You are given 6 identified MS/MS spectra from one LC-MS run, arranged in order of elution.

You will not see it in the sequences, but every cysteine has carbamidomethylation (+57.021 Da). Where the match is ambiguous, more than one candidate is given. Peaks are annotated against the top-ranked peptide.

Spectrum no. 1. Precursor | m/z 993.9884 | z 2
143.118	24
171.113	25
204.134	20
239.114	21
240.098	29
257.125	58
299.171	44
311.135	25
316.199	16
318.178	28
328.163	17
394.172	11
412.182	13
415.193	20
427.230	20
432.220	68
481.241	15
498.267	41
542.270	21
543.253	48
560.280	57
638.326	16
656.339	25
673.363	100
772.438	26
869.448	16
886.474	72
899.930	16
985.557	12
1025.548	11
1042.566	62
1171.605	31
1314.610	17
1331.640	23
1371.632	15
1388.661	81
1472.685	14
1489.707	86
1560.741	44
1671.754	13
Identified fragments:
y2 +GK: 204.134
y3 +N: 318.178
y4 +N: 432.220
y5 +Q: 560.280
y6 +L: 673.363
y7 +V: 772.438
y8 +N: 886.474
y10 +GV: 1042.566
y11 +E: 1171.605
y12 +C: 1331.640
y13 +G: 1388.661
y14 +T: 1489.707
y15 +A: 1560.741
b2 +AV: 171.113
b3 +Q: 299.171
b4 +Q: 427.230
b5 +A: 498.267
b7 +TG: 656.339
b13: 1314.610
y4-NH3: 415.193
y5-NH3: 543.253
y8-NH3: 869.448
y13-NH3: 1371.632
y14-NH3: 1472.685
y17-H2O 2+: 899.930
b5-NH3: 481.241
b7-H2O: 638.326
a2: 143.118
int QQ: 257.125
int QQA: 328.163
Assignment: AVQQATGCEGVNVLQNNGK (prob. 99%)

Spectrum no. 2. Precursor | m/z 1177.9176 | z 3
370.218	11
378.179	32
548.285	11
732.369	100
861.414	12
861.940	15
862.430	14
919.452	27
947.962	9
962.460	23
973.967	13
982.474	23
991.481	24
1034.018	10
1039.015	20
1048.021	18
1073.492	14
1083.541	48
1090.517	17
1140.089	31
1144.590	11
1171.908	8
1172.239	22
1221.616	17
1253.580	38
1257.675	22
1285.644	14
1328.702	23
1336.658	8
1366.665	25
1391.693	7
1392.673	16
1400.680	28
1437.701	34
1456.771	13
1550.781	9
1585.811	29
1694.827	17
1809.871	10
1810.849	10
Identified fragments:
y3 +CAK: 378.179
y5 +GI: 548.285
y7 +PS: 732.369
y8 +E: 861.414
y9 +T: 962.460
y10 +Q: 1090.517
y11 +Y: 1253.580
y12 +L: 1366.665
y13 +A: 1437.701
y14 +I: 1550.781
y16 +GS: 1694.827
y17 +D: 1809.871
y18 2+ +H: 973.967
b4: 370.218
b11: 1144.590
b12 +I: 1257.675
b13 +A: 1328.702
b15 +GA: 1456.771
b16 +E: 1585.811
b17 2+ +H: 861.940
b18 2+ +D: 919.452
b19 2+ +G: 947.962
b20 2+ +S: 991.481
b21 2+ +I: 1048.021
b22 2+ +A: 1083.541
b23 2+ +L: 1140.089
b24 2+ +Y: 1221.616
b25 2+ +Q: 1285.644
b27 2+ +TE: 1400.680
y10-NH3: 1073.492
b20-H2O 2+: 982.474
b21-H2O 2+: 1039.015
b27-H2O 2+: 1391.693
precursor-H2O 3+: 1171.908
precursor-NH3 3+: 1172.239
Assignment: GGVRPFGLSCLIAGAEHDGSIALYQTEPSGICAK (prob. 99%)

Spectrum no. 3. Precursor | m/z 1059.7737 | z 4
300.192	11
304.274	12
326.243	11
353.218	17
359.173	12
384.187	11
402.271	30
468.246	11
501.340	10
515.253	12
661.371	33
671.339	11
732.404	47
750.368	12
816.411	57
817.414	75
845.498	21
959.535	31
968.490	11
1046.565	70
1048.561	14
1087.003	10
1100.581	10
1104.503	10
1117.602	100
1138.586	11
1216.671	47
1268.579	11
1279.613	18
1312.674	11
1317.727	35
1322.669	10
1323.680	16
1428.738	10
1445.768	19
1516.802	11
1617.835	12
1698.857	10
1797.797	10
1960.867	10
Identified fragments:
y4: 402.271
y5 +V: 501.340
y6 +C: 661.371
y7 +A: 732.404
y8 +L: 845.498
y9 +N: 959.535
y10 +S: 1046.565
y11 +A: 1117.602
y12 +V: 1216.671
y13 +T: 1317.727
y14 +Q: 1445.768
y15 +A: 1516.802
y16 +T: 1617.835
b3 +VIS: 300.192
b7: 671.339
y11-NH3: 1100.581
y14-NH3: 1428.738
b4-H2O: 353.218
b5-NH3: 468.246
Assignment: VISANADAYYNHLGLNEYYFQTATAQTVASNLACVIAAK (prob. 90%)

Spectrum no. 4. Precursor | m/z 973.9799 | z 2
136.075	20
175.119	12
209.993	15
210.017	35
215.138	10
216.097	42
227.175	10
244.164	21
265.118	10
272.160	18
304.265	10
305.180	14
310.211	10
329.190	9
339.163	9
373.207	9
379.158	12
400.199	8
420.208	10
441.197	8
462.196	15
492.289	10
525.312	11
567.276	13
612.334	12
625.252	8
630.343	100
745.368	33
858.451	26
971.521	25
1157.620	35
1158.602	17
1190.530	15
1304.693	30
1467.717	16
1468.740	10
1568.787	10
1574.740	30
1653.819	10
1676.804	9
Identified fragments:
y3 +GTK: 305.180
y4 +D: 420.208
y6 +PL: 630.343
y7 +D: 745.368
y8 +I: 858.451
y9 +L: 971.521
y10 +W: 1157.620
y11 +F: 1304.693
y12 +Y: 1467.717
y13 +T: 1568.787
b2 +SQ: 216.097
b3 +Y: 379.158
y6-H2O: 612.334
b4-H2O: 462.196
b5-H2O: 625.252
int LI: 227.175
int YT: 265.118
int DPLD: 441.197
imm(Y): 136.075
Assignment: SQYTYFWLIDPLDGTK (prob. 99%)

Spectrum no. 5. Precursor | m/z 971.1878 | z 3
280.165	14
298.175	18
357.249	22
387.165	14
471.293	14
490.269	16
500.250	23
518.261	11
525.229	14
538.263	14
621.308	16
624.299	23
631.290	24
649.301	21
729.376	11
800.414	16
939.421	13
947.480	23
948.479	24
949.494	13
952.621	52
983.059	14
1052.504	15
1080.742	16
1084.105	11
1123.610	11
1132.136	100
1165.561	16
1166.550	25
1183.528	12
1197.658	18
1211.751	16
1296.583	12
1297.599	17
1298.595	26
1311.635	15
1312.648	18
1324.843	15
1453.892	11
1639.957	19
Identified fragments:
y9: 952.621
y11 +MK: 1211.751
y12 +L: 1324.843
y13 +E: 1453.892
y14 +W: 1639.957
y17 2+ +PEV: 983.059
y21 2+: 1132.136
y22 2+ +M: 1197.658
b5: 518.261
b6 +M: 649.301
y21-NH3 2+: 1123.610
b4-H2O: 387.165
b5-H2O: 500.250
b6-H2O: 631.290
a5: 490.269
a6: 621.308
int PSL-H2O: 280.165
int PSL: 298.175
int PGGSPE: 525.229
Assignment: YGPSLMPGGSPEVWELMKPILVQIAAK (prob. 90%)
Probably co-isolated: DSAGNIQCRPIVSTIMSMFAEENPLK, 3+, precursor 970.14. Ions: y3 357.249, y4 471.293, y6 729.376, y7 800.414, y8 947.480, y10 1165.561

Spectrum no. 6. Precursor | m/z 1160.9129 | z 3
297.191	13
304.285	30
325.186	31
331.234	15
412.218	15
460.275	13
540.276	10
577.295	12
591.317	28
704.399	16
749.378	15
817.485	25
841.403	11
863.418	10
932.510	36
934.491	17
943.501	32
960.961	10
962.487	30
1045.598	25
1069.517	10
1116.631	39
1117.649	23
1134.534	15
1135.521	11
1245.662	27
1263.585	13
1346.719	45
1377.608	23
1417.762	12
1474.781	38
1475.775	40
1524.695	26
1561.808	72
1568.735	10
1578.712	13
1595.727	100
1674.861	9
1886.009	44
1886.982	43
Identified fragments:
y3 +AIK: 331.234
y4 +E: 460.275
y5 +M: 591.317
y6 +L: 704.399
y7 +L: 817.485
y8 +D: 932.510
y9 +L: 1045.598
y10 +A: 1116.631
y11 +E: 1245.662
y12 +T: 1346.719
y13 +A: 1417.762
y14 +G: 1474.781
y15 +S: 1561.808
y18 +PNI: 1886.009
y18 2+: 943.501
b5: 577.295
b7 +AT: 749.378
b8 +N: 863.418
b9 +V: 962.487
b11 +GD: 1134.534
b12 +E: 1263.585
b14 +GG: 1377.608
b15 +F: 1524.695
b16 +A: 1595.727
y18-H2O 2+: 934.491
b16-NH3: 1578.712
int PNI: 325.186
int PNIS: 412.218
int PNISGA: 540.276
y14 13C: 1475.775
Assignment: KYGLDATNVGDEGGFAPNISGATEALDLLMEAIK (prob. 99%)

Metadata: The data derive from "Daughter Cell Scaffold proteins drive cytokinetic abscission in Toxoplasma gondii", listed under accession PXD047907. The biological material was derived from Toxoplasma gondii GT1. Experimental condition: material: tachyzoites. Digestion enzyme: trypsin. What were the spectra measured on? Q Exactive.